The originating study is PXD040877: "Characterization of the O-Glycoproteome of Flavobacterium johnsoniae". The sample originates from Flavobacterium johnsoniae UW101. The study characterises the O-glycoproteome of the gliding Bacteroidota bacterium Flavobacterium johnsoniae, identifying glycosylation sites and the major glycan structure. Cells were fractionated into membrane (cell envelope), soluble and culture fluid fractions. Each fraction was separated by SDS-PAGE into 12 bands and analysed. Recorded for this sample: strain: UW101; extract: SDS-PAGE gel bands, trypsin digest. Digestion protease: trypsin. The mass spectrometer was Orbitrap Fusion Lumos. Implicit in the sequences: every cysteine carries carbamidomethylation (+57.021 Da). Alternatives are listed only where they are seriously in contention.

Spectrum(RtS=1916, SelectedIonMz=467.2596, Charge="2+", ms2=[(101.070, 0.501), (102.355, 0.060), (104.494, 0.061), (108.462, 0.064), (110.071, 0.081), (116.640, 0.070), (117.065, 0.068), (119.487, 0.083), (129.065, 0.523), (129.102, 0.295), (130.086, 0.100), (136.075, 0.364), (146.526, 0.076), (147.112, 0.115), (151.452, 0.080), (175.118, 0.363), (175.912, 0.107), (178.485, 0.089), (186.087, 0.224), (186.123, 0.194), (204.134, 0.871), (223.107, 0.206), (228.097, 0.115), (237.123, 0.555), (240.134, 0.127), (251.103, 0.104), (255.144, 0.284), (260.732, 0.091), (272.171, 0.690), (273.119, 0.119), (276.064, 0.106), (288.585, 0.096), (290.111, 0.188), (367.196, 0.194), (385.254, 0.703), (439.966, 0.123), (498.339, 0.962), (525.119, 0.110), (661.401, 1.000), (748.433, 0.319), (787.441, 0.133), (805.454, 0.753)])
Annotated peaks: y1+ (175.118), y2+ (272.171), y3+ (385.254), y4+ (498.339), y5+ (661.401), y6+ (748.433), y7+ (805.454), b2+ (129.065), b3+ (186.087), b4+ (273.119), y2-NH3+ (255.144), y7-H2O+ (787.441), a2+ (101.070), int SY-CO (223.107), int SY (251.103), immonium Y (136.075)
Best hit: GAGSYLLPR
Match confidence: 99%
Formula: C42H68N12O12
Mass error: -3.6 ppm
Intensity explained: 64%
Backbone bonds with an ion: 7 of 8
Source protein: GldM (gldM, A5FIT0)
Organism: Flavobacterium johnsoniae
Measured neutral mass: 932.505 Da
Peptide ends: one end was not made by the enzyme